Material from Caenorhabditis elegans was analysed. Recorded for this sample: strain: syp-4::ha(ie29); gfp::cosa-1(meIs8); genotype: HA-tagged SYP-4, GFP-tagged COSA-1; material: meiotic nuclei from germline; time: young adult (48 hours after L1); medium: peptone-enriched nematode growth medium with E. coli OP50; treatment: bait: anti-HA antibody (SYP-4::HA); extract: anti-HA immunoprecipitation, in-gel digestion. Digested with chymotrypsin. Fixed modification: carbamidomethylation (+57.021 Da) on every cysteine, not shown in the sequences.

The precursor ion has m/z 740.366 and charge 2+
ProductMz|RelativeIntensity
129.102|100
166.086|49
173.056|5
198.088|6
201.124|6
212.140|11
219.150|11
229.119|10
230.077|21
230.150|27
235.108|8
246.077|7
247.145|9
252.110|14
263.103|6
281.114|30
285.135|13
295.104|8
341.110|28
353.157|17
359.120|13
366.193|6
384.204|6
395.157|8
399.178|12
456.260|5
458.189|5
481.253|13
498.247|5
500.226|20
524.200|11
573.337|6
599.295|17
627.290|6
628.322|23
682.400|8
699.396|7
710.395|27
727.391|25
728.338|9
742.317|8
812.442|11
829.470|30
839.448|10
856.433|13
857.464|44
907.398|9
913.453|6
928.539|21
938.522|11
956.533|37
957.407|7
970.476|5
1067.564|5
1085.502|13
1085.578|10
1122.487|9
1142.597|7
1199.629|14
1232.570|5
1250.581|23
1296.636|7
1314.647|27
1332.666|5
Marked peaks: 166.086 y1+; 173.056 internal-GD; 201.124 internal-VE-CO; 212.140 b2-H2O+; 219.150 internal-FV-CO; 229.119 internal-VE; 230.077 internal-GGD; 230.150 b2+; 247.145 internal-FV; 252.110 internal-NH; 263.103 y2-H2O+; 281.114 y2+; 285.135 internal-HF; 353.157 internal-TNH; 359.120 internal-EGGD; 384.204 internal-HFV; 395.157 y4+; 399.178 internal-NHF; 481.253 internal-KTNH; 498.247 internal-NHFV; 500.226 internal-TNHF; 524.200 y5+; 573.337 b5+; 682.400 a6+; 710.395 b6+; 829.470 a7+; 839.448 b7-H2O+; 857.464 b7+; 907.398 y8+; 928.539 a8+; 938.522 b8-H2O+; 956.533 b8+; 1067.564 b9-H2O+; 1085.578 b9+; 1122.487 y10+; 1142.597 b10+; 1199.629 b11+; 1232.570 y11-H2O+; 1250.581 y11+; 1296.636 b12-H2O+; 1314.647 b12+
Candidates: {"TKKTNHFVEGGDF": 0.99}
Modified residues: none
Theoretical neutral mass: 1478.7154 Da
Intensity explained: 66%
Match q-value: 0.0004